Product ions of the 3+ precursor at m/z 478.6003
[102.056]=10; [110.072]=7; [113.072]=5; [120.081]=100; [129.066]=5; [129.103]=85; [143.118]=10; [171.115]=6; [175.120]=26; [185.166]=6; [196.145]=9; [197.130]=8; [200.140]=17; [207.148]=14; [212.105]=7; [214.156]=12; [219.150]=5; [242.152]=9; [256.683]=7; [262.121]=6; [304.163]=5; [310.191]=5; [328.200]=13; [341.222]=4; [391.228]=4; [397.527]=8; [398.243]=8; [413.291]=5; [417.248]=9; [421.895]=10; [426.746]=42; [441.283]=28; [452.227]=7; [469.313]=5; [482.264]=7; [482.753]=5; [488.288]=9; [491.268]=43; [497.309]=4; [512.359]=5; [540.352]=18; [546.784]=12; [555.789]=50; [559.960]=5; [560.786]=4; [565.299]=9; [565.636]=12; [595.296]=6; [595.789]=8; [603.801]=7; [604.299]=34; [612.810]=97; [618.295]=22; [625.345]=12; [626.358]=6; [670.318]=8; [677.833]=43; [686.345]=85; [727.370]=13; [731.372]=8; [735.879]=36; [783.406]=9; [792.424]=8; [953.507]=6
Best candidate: VAPNVGILAEHEGK [favoured, 75%]
Measured neutral mass: 1432.779 Da
Assigned peaks: immonium E = 102.056, immonium H = 110.072, y1-H2O = 129.103, a2 = 143.118, b2 = 171.115, y12^3 = 421.895, y4-H2O = 452.227, y6 = 670.318, y7 = 783.406, y9 = 953.507
Looks chimeric with: AKQIVFNEEARHALER (4+, m/z 478.51): y1 = 175.120, b2 = 200.140, y2 = 304.163, b3 = 328.200, y3 = 417.248, b4 = 441.283, b5 = 540.352, y5 = 625.345

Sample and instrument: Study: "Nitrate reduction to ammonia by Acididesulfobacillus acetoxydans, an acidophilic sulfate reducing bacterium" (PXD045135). Source species: Acididesulfobacillus acetoxydans. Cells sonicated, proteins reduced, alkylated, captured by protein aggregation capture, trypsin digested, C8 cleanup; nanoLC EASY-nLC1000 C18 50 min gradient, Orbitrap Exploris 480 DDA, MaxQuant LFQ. Conditions of this sample: strain: DSM 29876; material: cells; medium: anoxic basal medium with glycerol and yeast extract; time: mid-exponential phase; treatment: sulfate as electron acceptor (20 mM sulfate). Protein cleavage by trypsin. Tandem mass spectra were obtained on Orbitrap Exploris 480 by means of HCD fragmentation.